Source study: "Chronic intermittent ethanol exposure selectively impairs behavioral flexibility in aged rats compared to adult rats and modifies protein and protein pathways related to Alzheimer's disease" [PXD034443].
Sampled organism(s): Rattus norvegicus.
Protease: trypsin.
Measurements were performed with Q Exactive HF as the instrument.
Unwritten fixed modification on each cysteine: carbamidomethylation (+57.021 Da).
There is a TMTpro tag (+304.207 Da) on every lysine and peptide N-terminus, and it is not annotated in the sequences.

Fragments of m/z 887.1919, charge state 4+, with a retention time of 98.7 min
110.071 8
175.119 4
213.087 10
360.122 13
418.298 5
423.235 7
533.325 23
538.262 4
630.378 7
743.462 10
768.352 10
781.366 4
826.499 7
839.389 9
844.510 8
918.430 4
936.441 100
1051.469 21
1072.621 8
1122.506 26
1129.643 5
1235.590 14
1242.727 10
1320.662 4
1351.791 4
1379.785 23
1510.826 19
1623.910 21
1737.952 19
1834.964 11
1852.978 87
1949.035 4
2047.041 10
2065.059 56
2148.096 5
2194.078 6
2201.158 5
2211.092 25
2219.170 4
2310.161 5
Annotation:
110.071 H immonium
175.119 y1
213.087 internal-DP
360.122 internal-PDM(ox)
418.298 b1
423.235 y3
533.325 b2
538.262 y4
630.378 b3
743.462 b4
768.352 y6
826.499 b5-H2O
839.389 y7
844.510 b5
918.430 y8-H2O
936.441 y8
1051.469 y9
1072.621 b7
1122.506 y10
1129.643 b8
1235.590 y11
1242.727 b9
1351.791 a10
1379.785 b10
1510.826 b11
1623.910 b12
1737.952 b13
1834.964 b14-H2O
1852.978 b14
2047.041 b16-H2O
2065.059 b16
2148.096 b17-CH4SO
2194.078 b17-H2O
Peptide candidates:
1) IDPLTLDGLHMLNDPDM(ox)VLADPATEDTFR - 99%
Mods: oxidation on M17
Monoisotopic mass: 3544.7390 Da
Precursor error: -0.2 ppm
Bonds covered: 23 of 28
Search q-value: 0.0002
Neutral mass: 3544.738 Da
Order not shown by the fragments: L6-D7, P15-D16, M17-V18, T24-E25, T27-F28